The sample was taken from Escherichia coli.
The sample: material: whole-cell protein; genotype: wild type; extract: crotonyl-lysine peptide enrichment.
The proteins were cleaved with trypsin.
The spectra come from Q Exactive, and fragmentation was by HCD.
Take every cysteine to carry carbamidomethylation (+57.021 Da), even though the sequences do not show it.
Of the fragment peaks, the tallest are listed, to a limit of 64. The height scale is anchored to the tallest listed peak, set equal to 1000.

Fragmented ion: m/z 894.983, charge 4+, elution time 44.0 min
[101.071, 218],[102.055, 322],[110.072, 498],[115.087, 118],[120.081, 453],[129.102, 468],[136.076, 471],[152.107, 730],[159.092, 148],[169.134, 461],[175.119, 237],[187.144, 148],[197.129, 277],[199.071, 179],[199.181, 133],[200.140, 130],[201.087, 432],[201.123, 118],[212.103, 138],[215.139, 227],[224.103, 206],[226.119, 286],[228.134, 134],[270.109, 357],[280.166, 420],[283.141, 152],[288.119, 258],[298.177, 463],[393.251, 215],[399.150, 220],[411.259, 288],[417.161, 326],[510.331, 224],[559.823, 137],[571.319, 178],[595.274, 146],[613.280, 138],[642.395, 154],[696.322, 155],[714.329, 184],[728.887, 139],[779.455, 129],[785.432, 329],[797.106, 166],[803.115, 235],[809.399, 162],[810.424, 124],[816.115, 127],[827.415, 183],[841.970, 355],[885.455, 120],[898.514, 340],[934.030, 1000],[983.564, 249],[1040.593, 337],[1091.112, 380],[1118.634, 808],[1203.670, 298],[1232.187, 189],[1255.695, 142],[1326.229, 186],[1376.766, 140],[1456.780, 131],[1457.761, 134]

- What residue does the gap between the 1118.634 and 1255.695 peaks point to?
  It works out to 137.061, which fits histidine (H) (residue mass 137.059).

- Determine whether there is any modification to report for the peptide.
  Yes, it carries crotonylation on K30.

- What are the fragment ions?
  y(1) (175.12) | y(5) (642.40) | y(6) (779.46) | y(9) (1118.63) | y(9)++ (559.82) | y(10) (1255.70) | y(12) (1456.78) | y(12)++ (728.89) | y(13)++ (785.43) | y(14)++ (841.97) | y(15)++ (898.51) | y(16)++ (934.03) | y(17)++ (983.56) | y(18)++ (1040.59) | y(19)++ (1091.11) | y(21)++ (1203.67) | y(22)++ (1232.19) | y(24)++ (1326.23) | b(3) (288.12) | b(4) (417.16) | b(6) (613.28) | b(7) (714.33) | b(8) (827.42) | b(2)-H2O (199.07) | b(3)-H2O (270.11) | b(4)-H2O (399.15) | b(6)-H2O (595.27) | b(7)-H2O (696.32) | b(8)-H2O (809.40) | a(1) (102.06) | int PV-CO (169.13) | int TI-CO (187.14) | int PV (197.13) | int LN-CO (200.14) | int AE (201.09) | int VT (201.12) | int TI (215.14) | int PQ (226.12) | int LN (228.13) | int PVT-H2O (280.17) | int GPQ (283.14) | int PVT (298.18) | int PVTI (411.26) | int PVTIV (510.33) | Q immonium (101.07) | H immonium (110.07)

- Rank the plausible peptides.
  ESAEPVTIVSTGPQTNVALLLNSHPELHSK[+68.0262]IAR
Chance of being right: 0.99
Competing matches: none in contention

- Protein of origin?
  Pyrimidine-specific ribonucleoside hydrolase RihA (rihA, Q8XBL8), residues 114 to 146.